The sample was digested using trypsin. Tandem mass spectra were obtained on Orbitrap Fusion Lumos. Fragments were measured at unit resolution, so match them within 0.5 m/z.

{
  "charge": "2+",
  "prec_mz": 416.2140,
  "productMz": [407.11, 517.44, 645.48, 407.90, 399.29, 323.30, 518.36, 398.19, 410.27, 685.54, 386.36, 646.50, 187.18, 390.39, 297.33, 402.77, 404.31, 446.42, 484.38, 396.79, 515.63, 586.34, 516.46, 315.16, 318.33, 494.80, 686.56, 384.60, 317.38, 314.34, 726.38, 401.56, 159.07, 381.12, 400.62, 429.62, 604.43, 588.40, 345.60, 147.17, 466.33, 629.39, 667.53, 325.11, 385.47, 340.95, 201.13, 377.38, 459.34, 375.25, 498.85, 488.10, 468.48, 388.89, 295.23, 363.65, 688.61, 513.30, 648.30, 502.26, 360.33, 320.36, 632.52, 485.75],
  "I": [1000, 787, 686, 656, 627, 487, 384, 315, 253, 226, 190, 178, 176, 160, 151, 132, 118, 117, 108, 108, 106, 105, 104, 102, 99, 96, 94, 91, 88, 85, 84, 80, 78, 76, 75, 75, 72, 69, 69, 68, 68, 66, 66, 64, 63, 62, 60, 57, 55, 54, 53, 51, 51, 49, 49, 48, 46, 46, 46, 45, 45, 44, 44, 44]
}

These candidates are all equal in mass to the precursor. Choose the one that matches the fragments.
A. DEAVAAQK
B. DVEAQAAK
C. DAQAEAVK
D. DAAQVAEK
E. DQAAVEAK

Pick C, DAQAEAVK. Totals of matched b and y ions: 4 for A, 3 for B, 12 for C, 7 for D and 7 for E.

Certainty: secure, 99%
Ion assignments:
407.11	parent-H2O^2+
517.44	y5
645.48	y6
323.30	y6^2+
685.54	b7
386.36	b4
646.50	y6 iso1
187.18	b2
297.33	b3-H2O
446.42	y4
586.34	b6
315.16	b3
686.56	b7 iso1
317.38	y3
147.17	y1
667.53	b7-H2O